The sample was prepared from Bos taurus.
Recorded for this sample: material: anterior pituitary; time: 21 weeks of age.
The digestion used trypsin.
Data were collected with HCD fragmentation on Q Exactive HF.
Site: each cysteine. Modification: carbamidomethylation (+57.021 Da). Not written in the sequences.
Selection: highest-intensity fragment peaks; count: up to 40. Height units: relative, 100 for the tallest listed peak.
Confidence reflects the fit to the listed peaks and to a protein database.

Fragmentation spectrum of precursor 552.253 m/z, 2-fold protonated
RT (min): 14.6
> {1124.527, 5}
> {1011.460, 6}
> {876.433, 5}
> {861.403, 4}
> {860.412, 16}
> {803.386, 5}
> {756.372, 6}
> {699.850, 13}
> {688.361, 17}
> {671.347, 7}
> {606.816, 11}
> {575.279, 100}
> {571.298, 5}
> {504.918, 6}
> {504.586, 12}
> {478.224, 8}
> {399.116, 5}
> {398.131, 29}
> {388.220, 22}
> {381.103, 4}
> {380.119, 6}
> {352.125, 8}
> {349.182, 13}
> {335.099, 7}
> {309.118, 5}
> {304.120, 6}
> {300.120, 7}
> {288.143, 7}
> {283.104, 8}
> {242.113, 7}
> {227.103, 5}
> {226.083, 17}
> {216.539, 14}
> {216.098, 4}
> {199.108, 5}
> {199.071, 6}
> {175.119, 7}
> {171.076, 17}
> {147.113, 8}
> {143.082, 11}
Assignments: y1 = 175.119 | PE-CO internal = 199.108 | a2 = 216.098 | b2-H2O = 226.083 | PE internal = 227.103 | b3-H2O = 283.104 | y5^2 = 288.143 | y3 = 349.182 | b4-H2O = 398.131 | b4-NH3 = 399.116 | y4 = 478.224 | y5 = 575.279 | y6 = 688.361 | y7 = 803.386 | y8 = 860.412
Rank 1: ENGDLPESSR - very strong
PTMs: none; Theoretical neutral mass: 1102.4891 Da; Bonds covered: 7 of 9; Source protein: Secretogranin-2 (SCG2, P20616); Location: 92-101; Taxon: Bos taurus; Precursor neutral mass: 1102.491 Da; Stretches of unproven order: E1-N2